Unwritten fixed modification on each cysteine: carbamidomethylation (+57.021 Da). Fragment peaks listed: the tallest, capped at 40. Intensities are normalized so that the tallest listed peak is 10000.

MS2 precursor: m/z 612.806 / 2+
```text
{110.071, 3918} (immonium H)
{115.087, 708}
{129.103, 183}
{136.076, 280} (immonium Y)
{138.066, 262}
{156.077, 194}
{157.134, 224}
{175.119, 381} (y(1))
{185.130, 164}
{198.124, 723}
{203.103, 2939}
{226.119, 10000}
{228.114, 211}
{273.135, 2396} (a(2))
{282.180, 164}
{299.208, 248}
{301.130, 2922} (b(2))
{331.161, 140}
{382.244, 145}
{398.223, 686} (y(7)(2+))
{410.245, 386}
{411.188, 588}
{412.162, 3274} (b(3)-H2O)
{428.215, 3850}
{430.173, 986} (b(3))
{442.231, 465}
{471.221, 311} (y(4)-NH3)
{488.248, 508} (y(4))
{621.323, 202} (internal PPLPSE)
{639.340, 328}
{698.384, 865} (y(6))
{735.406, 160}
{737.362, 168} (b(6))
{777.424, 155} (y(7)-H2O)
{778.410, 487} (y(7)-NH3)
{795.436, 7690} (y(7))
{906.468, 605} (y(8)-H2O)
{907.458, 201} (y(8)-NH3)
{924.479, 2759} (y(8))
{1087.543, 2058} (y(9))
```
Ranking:
* HYEPPLPSER	very strong, 99%
Calculated mass: 1223.5935 Da
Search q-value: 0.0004
Observed mass: 1223.597 Da

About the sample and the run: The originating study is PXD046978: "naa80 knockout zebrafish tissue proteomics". Organism(s): Danio rerio. Tissue lysis in NP-40 buffer, reduction/alkylation, protein aggregation capture on magnetic beads, trypsin/LysC digestion, C18 desalting; nanoLC 50 cm C18, 195 min gradient, Orbitrap Exploris 480 DDA Top15 HCD. Sample conditions: material: gut; genotype: wild type. Enzyme used for proteolysis: trypsin. Spectra were recorded on Orbitrap Exploris 480 using HCD fragmentation.